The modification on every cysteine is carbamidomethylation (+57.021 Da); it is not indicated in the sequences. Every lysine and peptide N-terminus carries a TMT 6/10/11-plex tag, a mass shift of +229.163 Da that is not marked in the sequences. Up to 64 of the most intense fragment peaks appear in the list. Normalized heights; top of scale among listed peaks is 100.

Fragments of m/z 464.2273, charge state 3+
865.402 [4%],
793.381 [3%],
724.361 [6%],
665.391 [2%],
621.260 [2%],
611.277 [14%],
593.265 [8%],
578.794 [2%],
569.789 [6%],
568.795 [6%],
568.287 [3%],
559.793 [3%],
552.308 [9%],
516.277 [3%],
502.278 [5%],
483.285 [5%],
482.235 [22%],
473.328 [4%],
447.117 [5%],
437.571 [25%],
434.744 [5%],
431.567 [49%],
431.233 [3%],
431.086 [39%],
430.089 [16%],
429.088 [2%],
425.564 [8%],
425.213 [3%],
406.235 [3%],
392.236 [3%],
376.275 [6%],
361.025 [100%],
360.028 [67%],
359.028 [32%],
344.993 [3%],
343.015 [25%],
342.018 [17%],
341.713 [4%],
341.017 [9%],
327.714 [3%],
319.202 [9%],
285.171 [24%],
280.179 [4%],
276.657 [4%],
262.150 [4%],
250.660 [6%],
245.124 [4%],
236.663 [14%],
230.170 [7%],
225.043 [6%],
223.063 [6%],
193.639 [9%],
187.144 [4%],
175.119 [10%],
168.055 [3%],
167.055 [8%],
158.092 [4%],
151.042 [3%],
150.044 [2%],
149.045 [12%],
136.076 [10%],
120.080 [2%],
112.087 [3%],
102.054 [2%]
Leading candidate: RNS[Phospho]LEGYSR
P(correct): 99%
Competing matches: -
PTMs: phosphorylation on S3 | Chemical formula: C52[13C]4H93N17[15N]O21P | Calculated mass: 1389.6605 Da | Mass error: -0.3 ppm | Cleavages seen: 8 of 8 | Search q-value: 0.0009 | Protein match: Putative RNA-binding protein 15B (RBM15B, Q8NDT2) | Residues: 560-568 | Measured neutral mass: 1389.660 Da | Stretches of unproven order: none
Assignments:
175.119: y1
262.150: y2
425.213: y3
482.235: y4
611.277: y5
724.361: y6
193.639: b1^2+
250.660: b2^2+
158.092: y1-NH3
245.124: y2-NH3
593.265: y5-H2O
793.381: y7-H3PO4
483.285: b2-NH3
285.171: b3-H3PO4^2+
341.713: b4-H3PO4^2+
406.235: b5-H3PO4^2+
434.744: b6-H3PO4^2+
516.277: b7-H3PO4^2+
559.793: b8-H3PO4^2+
431.567: precursor-H3PO4^3+
102.054: imm(E)
112.087: imm(R-NH3)
136.076: imm(Y)
230.170: tag ion

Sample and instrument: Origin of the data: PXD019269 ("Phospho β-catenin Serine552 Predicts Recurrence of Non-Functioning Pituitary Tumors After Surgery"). Biological source: Homo sapiens. Sample details: material: pituitary tumour tissue; clinical group: non-functioning pituitary tumour; extract: TiO2 phosphopeptide enrichment; tmt channels: non-invasive/non-recurrent (126), invasive (127, 129), recurrent (130); fraction: bRPLC fraction 3. The protease used was trypsin. Instrument: LTQ Orbitrap, HCD.